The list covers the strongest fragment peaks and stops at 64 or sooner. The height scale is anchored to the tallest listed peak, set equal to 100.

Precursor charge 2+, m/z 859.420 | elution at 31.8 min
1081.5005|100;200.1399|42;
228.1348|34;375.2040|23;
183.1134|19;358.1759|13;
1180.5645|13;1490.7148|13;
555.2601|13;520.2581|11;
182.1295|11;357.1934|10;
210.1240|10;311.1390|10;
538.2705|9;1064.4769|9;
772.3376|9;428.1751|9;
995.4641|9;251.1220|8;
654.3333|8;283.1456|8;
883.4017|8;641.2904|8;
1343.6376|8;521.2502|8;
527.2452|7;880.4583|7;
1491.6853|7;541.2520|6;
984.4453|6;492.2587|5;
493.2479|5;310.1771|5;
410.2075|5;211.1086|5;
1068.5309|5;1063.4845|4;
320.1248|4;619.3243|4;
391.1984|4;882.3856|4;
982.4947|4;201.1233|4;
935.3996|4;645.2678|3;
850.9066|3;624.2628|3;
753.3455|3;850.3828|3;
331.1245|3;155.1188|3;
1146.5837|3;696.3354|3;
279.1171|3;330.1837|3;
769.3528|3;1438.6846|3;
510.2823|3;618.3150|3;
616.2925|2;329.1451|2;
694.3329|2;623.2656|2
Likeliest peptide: QVFYVPTNDVNMYK (confident)
Monoisotopic mass: 1716.8181 Da
Share of listed intensity explained: 71%
Bonds covered: 10 of 13
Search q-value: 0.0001
Measured neutral mass: 1716.825 Da
Peaks accounted for:
1081.50 y9
200.14 a2
228.13 b2
375.20 b3
358.18 b3-17
1180.56 y10
1490.71 y12
555.26 y4
520.26 b4-18
357.19 b3-18
210.12 b2-18
311.14 internal FY
538.27 b4
1064.48 y9-17
654.33 y5
283.15 internal FY-28
883.40 y7
641.29 internal PTNDVN
1343.64 y11
527.25 internal PTNDV
541.25 y9(2+)
984.45 y8
310.18 y2
410.21 internal VFY
211.11 b2-17
1063.48 y9-18
619.32 b5-18
850.91 precursor-17(2+)
331.12 internal TND
769.35 y6
329.15 internal NDV

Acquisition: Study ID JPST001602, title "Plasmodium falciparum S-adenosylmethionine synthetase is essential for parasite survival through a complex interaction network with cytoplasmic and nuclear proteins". Experimental condition: organism: Plasmodium falciparum; strain: NF54; extract: streptavidin pull-down of biotinylated proteins; method: nanoLC-MS/MS Orbitrap Exploris 480 DDA positive mode. The digestion used trypsin. Tandem mass spectra were obtained by HCD.